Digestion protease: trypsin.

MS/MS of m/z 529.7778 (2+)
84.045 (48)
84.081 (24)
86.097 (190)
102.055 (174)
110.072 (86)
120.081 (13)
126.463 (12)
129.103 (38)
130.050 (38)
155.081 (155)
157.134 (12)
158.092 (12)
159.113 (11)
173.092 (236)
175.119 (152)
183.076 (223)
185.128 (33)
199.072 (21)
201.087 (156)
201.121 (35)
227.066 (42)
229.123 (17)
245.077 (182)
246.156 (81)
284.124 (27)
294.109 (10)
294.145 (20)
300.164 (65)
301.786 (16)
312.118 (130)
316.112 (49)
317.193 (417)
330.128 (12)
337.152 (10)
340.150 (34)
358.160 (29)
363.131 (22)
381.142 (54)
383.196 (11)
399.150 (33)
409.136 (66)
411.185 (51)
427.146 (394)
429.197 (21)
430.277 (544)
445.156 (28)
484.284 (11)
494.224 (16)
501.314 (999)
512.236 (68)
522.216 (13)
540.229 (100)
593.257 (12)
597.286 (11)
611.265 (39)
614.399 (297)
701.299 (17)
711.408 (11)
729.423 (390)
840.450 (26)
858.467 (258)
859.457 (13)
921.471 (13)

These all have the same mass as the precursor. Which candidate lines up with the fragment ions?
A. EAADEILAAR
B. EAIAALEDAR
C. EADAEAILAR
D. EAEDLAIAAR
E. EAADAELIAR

Candidate D, EAEDLAIAAR. Looking at matched b and y ions, we get 6 for A, 4 for B, 5 for C, 11 for D and 4 for E.

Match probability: 99%
Assignments:
- 175.119: y1
- 246.156: y2
- 317.193: y3
- 430.277: y4
- 501.314: y5
- 614.399: y6
- 729.423: y7
- 858.467: y8
- 201.087: b2
- 330.128: b3
- 445.156: b4
- 158.092: y1-NH3
- 300.164: y3-NH3
- 484.284: y5-NH3
- 711.408: y7-H2O
- 840.450: y8-H2O
- 183.076: b2-H2O
- 312.118: b3-H2O
- 427.146: b4-H2O
- 540.229: b5-H2O
- 611.265: b6-H2O
- 102.055: a1
- 173.092: a2
- 157.134: internal LA-CO
- 185.128: internal LA
- 227.066: internal ED-H2O
- 245.077: internal ED
- 316.112: internal AED
- 340.150: internal EDL-H2O
- 358.160: internal EDL
- 429.197: internal AEDL
- 84.045: immonium E-H2O
- 86.097: immonium L/I